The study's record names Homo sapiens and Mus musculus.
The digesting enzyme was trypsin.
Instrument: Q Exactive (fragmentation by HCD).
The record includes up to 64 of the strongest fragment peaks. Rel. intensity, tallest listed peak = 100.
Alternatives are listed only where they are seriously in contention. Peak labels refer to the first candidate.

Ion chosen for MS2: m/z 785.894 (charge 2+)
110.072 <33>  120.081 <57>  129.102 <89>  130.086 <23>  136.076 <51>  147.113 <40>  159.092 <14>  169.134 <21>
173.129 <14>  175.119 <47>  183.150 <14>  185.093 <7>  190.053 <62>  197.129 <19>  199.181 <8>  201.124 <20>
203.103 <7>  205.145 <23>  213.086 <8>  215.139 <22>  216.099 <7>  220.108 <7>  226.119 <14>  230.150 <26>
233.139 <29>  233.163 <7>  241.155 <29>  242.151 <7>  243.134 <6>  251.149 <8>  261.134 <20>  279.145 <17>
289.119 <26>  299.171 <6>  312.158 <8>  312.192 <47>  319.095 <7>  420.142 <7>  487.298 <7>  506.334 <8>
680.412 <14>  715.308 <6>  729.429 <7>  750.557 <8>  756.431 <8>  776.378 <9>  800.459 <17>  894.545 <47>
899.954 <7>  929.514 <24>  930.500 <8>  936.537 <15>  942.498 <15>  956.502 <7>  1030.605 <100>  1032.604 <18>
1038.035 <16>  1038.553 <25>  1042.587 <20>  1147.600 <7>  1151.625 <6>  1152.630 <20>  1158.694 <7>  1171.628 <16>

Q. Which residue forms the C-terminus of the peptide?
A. Lysine (K)

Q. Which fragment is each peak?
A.
mz,ion
147.113,y1
506.334,y4
936.537,y8
1151.625,y10
190.053,b1
319.095,b2
420.142,b3
129.102,y1-H2O
130.086,y1-NH3
120.081,Imm-F

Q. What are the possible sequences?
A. (ac)-M(ox)ETSQETSLFLVK
Estimated confidence: fairly high, 90%

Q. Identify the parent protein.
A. Major intrinsically disordered Notch2-binding receptor 1 (MINAR1, Q9UPX6, Homo sapiens), residues 1 to 13.

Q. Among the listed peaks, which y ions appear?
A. y1, y4, y8 and y10.

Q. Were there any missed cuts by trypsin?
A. None present.